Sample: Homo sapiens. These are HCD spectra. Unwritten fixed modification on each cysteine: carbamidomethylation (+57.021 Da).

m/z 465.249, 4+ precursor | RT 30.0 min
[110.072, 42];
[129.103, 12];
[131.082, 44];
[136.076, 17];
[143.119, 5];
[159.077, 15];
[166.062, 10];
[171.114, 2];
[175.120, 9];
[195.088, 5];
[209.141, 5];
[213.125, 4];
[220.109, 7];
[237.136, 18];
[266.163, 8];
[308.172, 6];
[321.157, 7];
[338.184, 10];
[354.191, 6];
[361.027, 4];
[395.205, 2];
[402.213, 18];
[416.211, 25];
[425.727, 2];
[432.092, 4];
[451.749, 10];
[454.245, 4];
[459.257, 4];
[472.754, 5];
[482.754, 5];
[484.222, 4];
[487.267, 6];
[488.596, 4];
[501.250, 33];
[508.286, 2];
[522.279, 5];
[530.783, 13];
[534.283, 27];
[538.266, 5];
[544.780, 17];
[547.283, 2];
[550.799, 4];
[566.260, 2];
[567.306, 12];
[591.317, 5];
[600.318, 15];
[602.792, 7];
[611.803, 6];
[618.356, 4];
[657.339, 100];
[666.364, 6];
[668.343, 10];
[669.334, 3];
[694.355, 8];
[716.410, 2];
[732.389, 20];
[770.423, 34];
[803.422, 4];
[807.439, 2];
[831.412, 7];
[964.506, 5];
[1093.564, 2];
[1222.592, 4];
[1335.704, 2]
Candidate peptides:
  SAVHKIEEGHIGVYYR	high
Protein: Erlin-2 (ERLIN2, O94905)
Position in protein: 21-36
Species: Homo sapiens
Neutral mass: 1856.967 Da
Stretches of unproven order: S1-A2
Annotated peaks:
[110.072, 42] H immonium;
[129.103, 12] ?;
[131.082, 44] a2;
[136.076, 17] Y immonium;
[143.119, 5] int AV-CO;
[159.077, 15] b2;
[166.062, 10] ?;
[171.114, 2] int AV;
[175.120, 9] y1;
[195.088, 5] int GH;
[209.141, 5] int VH-CO;
[213.125, 4] ?;
[220.109, 7] ?;
[237.136, 18] int VH;
[266.163, 8] int HK;
[308.172, 6] int AVH;
[321.157, 7] y2-NH3;
[338.184, 10] y2;
[354.191, 6] ?;
[361.027, 4] ?;
[395.205, 2] b4;
[402.213, 18] ?;
[416.211, 25] ?;
[425.727, 2] ?;
[432.092, 4] ?;
[451.749, 10] ?;
[454.245, 4] y7(2+);
[459.257, 4] ?;
[472.754, 5] ?;
[482.754, 5] y8(2+);
[484.222, 4] y3-NH3;
[487.267, 6] ?;
[488.596, 4] y12(3+);
[501.250, 33] y3;
[508.286, 2] ?;
[522.279, 5] ?;
[530.783, 13] ?;
[534.283, 27] y13(3+);
[538.266, 5] ?;
[544.780, 17] b10(2+);
[547.283, 2] y9(2+);
[550.799, 4] ?;
[566.260, 2] ?;
[567.306, 12] y14(3+);
[591.317, 5] ?;
[600.318, 15] y4;
[602.792, 7] y10-H2O(2+);
[611.803, 6] y10(2+);
[618.356, 4] ?;
[657.339, 100] y5;
[666.364, 6] ?;
[668.343, 10] y11(2+);
[669.334, 3] ?;
[694.355, 8] ?;
[716.410, 2] ?;
[732.389, 20] y12(2+);
[770.423, 34] y6;
[803.422, 4] ?;
[807.439, 2] ?;
[831.412, 7] ?;
[964.506, 5] y8;
[1093.564, 2] ?;
[1222.592, 4] y10;
[1335.704, 2] ?